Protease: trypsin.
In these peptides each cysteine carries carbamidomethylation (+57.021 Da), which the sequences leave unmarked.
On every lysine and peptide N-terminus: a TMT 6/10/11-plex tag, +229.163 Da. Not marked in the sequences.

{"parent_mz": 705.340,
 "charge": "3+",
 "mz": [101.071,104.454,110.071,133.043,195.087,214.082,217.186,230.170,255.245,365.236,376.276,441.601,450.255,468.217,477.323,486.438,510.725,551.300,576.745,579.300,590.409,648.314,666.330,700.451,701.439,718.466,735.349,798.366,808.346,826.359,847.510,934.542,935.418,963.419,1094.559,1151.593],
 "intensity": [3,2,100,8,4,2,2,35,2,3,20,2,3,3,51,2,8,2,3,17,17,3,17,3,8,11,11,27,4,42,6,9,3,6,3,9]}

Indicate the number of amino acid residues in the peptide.
14 amino acid residues.

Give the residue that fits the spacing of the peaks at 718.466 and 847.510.
The spacing comes out at 129.044. That corresponds to glutamate (E), residue mass 129.043.

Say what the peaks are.
y1 376.276
y2 477.323
y3 590.409
y4 718.466
y5 847.510
y6 934.542
y8 1151.593
b2 450.255
b3 579.300
b4 666.330
b5 826.359
b6 963.419
b7^2+ 510.725
y4-H2O 700.451
y4-NH3 701.439
b4-H2O 648.314
b5-H2O 808.346
a1 365.236
a3 551.300
a5 798.366
a6 935.418
HG internal 195.087
imm(Q) 101.071
imm(H) 110.071
imm(C(cam)) 133.043
cleaved tag 230.170

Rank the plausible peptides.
{"YGESCHGCSEQITK": "near certain, 99%"}

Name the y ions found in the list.
y1, y2, y3, y4, y5, y6 and y8.